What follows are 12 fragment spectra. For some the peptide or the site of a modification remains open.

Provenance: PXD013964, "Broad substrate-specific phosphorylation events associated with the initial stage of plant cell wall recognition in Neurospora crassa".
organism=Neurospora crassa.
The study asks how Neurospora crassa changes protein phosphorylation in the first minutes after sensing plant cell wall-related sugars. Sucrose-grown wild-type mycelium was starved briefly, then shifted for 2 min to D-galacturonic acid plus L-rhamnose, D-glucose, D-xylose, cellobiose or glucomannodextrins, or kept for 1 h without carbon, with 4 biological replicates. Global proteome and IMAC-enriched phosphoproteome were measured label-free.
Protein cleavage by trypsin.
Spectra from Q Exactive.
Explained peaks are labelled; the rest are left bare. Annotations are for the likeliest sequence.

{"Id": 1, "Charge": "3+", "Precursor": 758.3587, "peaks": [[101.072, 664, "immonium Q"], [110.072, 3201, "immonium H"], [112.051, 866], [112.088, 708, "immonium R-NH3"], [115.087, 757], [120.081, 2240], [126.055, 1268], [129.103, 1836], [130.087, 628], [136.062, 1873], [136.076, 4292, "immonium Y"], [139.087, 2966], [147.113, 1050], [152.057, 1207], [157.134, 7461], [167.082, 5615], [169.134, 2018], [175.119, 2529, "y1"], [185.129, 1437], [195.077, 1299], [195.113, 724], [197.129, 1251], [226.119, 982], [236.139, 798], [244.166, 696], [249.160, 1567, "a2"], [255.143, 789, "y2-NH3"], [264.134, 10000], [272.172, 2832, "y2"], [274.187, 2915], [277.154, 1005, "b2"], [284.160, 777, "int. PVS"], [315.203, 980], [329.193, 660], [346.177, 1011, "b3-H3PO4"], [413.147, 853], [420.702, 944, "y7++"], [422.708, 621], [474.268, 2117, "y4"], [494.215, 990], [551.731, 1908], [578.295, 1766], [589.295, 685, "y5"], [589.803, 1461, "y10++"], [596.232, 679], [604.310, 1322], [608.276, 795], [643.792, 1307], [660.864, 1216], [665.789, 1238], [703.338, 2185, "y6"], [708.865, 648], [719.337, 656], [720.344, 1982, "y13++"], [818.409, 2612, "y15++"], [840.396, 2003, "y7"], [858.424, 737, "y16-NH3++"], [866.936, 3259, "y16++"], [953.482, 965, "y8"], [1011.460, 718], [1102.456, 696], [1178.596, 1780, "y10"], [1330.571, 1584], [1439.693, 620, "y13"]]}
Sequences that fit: {"IYS(+79.97)PPPVSSSPQLHNDTTPR": "99%"}

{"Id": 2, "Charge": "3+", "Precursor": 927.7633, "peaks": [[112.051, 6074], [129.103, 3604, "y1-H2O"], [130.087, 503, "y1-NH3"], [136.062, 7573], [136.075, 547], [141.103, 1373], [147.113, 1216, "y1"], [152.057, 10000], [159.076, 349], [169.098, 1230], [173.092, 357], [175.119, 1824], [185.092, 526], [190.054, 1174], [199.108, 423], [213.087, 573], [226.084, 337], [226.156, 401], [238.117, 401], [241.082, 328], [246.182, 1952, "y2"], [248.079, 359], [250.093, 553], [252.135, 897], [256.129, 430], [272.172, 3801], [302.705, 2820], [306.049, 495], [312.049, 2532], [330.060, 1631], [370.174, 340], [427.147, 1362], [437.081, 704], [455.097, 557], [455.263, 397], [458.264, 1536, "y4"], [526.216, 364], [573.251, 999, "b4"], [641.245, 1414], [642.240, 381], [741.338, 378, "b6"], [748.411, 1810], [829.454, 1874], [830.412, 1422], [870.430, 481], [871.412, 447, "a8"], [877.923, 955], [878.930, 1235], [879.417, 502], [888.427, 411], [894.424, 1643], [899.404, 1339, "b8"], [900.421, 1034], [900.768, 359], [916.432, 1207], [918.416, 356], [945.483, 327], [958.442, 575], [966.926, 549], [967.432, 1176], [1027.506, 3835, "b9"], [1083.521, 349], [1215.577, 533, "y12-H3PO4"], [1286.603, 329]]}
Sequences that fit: {"(+42.01)-MENRPASAKPATTAST(+79.97)PSQSSTPDVK": "20%", "(+42.01)-MENRPASAKPATTASTPSQSST(+79.97)PDVK": "20%", "(+42.01)-MENRPASAKPATTASTPSQS(+79.97)STPDVK": "15%", "(+42.01)-MENRPASAKPATTASTPSQSS(+79.97)TPDVK": "10%"}

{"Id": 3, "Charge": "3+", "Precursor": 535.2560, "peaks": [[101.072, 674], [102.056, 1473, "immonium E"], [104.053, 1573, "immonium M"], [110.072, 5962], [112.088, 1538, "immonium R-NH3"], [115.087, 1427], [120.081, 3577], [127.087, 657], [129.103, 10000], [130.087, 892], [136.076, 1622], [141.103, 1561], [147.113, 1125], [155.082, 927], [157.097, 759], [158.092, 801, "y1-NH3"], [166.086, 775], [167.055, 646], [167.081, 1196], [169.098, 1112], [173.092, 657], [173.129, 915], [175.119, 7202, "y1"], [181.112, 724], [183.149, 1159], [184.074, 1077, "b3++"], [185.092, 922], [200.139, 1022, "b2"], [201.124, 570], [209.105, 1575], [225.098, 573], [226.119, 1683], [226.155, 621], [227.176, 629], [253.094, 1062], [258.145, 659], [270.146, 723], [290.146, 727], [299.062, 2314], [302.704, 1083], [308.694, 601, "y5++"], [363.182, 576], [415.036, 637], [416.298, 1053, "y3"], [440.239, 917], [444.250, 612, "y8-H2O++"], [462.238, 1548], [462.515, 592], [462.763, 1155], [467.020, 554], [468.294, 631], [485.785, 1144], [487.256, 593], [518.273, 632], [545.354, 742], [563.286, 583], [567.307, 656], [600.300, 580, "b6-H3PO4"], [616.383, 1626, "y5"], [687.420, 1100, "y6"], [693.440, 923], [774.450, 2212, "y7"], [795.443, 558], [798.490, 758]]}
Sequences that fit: {"AKS(+79.97)ETTMSAAELKR selected as M+1": "80%"}

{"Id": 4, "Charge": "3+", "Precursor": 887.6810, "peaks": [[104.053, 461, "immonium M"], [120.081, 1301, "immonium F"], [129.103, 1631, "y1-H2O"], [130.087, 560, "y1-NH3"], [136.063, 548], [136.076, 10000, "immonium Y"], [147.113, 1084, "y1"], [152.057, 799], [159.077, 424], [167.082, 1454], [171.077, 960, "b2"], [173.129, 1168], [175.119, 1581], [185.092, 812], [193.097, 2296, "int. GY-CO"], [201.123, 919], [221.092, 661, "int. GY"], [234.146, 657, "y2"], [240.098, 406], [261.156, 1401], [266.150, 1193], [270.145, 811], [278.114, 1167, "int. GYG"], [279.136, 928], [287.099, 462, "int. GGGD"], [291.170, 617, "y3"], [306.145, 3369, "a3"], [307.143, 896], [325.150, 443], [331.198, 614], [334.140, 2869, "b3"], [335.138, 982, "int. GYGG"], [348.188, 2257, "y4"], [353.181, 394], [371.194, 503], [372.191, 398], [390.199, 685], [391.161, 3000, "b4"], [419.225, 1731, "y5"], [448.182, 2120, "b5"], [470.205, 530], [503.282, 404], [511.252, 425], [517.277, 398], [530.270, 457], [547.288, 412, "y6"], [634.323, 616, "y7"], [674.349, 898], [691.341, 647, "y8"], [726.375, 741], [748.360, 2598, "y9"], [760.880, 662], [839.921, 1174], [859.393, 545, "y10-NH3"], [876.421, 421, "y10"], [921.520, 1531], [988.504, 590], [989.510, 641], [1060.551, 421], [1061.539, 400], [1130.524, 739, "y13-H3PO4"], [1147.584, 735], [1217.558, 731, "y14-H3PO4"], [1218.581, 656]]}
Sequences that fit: {"(+42.01)-AGYGGYGGGDGGGFMSGS(+79.97)QQGGSQAGGSK": "75%", "(+42.01)-AGYGGYGGGDGGGFMS(+79.97)GSQQGGSQAGGSK": "25%"}

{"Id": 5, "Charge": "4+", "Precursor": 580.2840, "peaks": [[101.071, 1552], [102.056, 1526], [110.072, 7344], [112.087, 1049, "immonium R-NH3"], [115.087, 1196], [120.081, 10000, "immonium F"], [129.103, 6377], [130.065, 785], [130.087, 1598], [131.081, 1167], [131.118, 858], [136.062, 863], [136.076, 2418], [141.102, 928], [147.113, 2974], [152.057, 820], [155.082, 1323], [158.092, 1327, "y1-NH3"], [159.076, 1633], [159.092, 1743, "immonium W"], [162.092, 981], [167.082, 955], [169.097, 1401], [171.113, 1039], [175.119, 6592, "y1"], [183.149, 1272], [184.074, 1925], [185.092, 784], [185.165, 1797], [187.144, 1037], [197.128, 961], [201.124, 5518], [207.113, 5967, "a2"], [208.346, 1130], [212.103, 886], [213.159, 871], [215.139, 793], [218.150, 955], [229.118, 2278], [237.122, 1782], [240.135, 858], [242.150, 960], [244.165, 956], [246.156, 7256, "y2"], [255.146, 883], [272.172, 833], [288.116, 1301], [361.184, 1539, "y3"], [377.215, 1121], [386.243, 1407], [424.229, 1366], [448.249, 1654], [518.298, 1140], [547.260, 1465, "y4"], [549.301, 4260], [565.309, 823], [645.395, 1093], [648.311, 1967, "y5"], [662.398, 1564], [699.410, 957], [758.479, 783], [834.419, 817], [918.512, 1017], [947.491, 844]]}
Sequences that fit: {"SFSS(+79.97)PRPPRSPPPTVTWDAR": "25%", "SFSSPRPPRS(+79.97)PPPTVTWDAR": "25%", "S(+79.97)FSSPRPPRSPPPTVTWDAR": "25%", "SFS(+79.97)SPRPPRSPPPTVTWDAR": "10%"}

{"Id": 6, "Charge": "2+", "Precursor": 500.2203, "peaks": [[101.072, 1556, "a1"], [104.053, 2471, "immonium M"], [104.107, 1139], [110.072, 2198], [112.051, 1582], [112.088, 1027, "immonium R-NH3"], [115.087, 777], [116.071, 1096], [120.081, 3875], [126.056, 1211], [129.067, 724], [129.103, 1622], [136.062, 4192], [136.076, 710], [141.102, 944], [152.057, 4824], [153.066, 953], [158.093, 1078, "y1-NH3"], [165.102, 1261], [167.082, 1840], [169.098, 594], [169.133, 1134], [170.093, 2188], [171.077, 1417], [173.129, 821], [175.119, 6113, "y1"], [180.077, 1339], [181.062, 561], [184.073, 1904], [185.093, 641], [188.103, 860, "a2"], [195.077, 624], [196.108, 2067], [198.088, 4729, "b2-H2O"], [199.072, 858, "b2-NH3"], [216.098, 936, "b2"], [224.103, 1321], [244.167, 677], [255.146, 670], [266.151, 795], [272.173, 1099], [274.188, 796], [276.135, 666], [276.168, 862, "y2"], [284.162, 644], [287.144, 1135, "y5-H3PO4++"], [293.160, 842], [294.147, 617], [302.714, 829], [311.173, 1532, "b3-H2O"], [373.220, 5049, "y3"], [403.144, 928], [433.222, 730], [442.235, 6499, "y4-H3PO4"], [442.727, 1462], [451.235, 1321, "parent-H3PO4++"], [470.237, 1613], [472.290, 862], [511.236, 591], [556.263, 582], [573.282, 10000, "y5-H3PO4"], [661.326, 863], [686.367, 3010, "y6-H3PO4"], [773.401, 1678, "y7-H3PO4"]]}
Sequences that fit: {"QSIMS(+79.97)PTR": "99%"}

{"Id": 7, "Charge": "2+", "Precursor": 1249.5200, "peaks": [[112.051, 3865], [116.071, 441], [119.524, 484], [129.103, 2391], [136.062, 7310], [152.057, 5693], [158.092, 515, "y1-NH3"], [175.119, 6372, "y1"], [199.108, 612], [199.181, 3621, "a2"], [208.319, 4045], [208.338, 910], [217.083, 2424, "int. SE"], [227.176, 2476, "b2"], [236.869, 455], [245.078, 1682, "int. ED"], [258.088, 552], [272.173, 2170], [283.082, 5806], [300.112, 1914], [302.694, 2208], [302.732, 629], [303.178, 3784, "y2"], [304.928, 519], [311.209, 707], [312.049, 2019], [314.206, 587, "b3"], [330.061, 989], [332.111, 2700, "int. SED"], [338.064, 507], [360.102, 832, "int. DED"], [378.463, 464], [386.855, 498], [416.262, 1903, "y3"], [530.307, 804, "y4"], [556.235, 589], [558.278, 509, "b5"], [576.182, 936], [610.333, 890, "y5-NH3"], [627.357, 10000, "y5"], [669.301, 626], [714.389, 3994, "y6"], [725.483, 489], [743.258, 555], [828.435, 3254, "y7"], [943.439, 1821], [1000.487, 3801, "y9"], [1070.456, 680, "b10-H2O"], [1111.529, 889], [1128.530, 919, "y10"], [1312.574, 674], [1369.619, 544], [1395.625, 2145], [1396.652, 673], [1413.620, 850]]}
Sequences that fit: {"LLSEDEDGQTS(+79.97)DQGDNSPNLQR": "80%", "LLSEDEDGQT(+79.97)SDQGDNSPNLQR": "20%"}

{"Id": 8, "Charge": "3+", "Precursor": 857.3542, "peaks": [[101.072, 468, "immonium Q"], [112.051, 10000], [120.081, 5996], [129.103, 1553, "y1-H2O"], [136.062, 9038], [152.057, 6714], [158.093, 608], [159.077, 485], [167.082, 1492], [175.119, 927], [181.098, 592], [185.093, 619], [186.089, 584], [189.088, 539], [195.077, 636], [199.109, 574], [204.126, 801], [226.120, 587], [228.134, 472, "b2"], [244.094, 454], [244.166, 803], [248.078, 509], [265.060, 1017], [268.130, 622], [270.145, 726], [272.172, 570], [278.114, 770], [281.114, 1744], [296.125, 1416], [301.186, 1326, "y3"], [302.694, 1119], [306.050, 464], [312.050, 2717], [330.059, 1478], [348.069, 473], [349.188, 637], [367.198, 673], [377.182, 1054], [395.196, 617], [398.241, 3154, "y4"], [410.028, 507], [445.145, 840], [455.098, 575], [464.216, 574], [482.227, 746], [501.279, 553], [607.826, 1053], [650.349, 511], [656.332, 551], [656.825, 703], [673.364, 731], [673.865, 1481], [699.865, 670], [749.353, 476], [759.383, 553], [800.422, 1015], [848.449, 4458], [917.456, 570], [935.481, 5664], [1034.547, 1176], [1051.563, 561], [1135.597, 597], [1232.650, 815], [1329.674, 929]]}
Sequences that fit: {"VQDAEATETVSDADDTDS(+79.97)GNAPPGK": "35%", "VQDAEATETVSDADDT(+79.97)DSGNAPPGK": "15%"}

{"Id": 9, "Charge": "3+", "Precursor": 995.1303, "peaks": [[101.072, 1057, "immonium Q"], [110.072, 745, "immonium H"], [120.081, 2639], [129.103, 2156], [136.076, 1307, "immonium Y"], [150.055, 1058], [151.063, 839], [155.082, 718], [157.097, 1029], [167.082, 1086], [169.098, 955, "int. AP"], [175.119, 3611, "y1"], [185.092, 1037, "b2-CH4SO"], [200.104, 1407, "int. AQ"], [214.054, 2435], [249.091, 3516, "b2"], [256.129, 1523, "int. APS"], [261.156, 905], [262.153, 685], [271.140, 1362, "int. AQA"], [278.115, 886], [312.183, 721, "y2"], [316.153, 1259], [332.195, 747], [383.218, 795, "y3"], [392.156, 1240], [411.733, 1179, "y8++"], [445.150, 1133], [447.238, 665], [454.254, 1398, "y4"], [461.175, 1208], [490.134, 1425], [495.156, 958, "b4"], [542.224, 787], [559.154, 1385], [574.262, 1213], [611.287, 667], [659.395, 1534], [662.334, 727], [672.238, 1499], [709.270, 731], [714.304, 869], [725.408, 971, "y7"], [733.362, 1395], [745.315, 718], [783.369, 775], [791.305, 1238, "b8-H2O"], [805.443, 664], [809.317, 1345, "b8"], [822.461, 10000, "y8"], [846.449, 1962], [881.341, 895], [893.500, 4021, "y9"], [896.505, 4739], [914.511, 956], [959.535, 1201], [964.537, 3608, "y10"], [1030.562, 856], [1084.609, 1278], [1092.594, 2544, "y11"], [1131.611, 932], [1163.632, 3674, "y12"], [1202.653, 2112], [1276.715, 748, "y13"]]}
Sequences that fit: {"TM(+15.99)MDGGSLPS(+79.97)PTYTATIAQAAPSAIAAHR": "50%", "TM(+15.99)MDGGSLPSPTYT(+79.97)ATIAQAAPSAIAAHR": "15%", "TM(+15.99)MDGGSLPSPT(+79.97)YTATIAQAAPSAIAAHR": "10%", "TM(+15.99)MDGGSLPSPTY(+79.97)TATIAQAAPSAIAAHR": "10%"}

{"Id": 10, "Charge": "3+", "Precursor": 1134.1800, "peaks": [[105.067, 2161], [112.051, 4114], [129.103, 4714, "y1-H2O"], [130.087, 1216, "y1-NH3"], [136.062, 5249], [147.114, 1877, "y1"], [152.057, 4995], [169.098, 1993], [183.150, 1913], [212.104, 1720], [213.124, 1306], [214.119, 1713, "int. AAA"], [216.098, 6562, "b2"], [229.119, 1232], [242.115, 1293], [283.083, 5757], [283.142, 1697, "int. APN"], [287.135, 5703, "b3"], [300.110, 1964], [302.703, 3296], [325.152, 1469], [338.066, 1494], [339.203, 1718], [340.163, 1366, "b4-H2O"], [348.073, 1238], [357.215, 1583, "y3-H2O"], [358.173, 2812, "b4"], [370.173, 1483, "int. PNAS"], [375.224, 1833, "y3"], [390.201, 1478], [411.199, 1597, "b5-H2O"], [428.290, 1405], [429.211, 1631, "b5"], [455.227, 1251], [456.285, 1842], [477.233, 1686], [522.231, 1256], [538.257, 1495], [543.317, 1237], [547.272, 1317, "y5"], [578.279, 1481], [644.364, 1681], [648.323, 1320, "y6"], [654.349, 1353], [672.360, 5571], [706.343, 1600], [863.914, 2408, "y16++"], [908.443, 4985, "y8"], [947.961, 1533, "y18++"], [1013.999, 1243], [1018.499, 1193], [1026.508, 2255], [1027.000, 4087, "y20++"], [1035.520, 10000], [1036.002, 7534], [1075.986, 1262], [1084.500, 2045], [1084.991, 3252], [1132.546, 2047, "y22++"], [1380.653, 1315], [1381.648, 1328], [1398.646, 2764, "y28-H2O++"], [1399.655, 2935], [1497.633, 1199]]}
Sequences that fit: {"SQAAAASGASS(+79.97)PAPNASPAPASSAYNKPYTGDVEK": "55%", "SQAAAASGAS(+79.97)SPAPNASPAPASSAYNKPYTGDVEK": "20%", "SQAAAAS(+79.97)GASSPAPNASPAPASSAYNKPYTGDVEK": "10%"}

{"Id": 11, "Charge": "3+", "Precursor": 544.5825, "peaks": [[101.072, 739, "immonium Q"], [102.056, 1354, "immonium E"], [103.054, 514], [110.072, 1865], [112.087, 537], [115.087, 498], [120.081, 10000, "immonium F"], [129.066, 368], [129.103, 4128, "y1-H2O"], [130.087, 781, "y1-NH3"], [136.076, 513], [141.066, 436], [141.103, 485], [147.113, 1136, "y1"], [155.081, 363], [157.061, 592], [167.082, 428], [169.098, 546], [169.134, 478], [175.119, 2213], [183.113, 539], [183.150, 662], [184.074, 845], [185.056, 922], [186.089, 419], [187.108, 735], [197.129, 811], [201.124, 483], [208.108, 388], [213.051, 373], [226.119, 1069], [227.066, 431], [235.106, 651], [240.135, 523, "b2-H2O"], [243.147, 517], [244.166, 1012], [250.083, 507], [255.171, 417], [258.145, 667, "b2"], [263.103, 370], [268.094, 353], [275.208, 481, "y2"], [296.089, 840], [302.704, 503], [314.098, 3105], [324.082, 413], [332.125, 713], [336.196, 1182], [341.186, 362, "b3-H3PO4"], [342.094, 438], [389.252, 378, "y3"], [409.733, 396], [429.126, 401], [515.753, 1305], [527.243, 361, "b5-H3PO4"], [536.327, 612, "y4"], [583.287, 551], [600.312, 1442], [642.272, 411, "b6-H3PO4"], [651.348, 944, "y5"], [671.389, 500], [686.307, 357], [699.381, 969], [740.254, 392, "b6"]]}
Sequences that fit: {"KET(+79.97)DADQIDFNKK": "99%"}

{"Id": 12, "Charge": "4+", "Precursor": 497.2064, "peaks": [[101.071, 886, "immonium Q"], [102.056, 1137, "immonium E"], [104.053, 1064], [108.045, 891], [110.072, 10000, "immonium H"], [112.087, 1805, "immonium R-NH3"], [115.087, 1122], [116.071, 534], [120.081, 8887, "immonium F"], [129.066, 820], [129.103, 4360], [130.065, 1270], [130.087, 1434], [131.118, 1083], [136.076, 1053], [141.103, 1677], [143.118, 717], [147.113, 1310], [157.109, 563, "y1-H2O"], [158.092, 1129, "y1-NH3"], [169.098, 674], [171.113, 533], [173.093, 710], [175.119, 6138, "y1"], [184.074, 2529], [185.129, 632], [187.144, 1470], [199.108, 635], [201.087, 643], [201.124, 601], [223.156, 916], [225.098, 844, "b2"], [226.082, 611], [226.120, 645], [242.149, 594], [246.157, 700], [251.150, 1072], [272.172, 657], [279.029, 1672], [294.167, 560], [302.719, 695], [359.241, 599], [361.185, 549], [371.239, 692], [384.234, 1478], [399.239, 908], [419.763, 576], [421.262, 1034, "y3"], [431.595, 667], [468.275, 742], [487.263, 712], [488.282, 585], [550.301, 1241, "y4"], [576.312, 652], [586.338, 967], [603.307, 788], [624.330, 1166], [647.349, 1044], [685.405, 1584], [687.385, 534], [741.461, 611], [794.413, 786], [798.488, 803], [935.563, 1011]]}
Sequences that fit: {"HSSSS(+79.97)HLDDDQFEFVR": "35%", "HSS(+79.97)SSHLDDDQFEFVR": "30%", "HSSS(+79.97)SHLDDDQFEFVR": "20%"}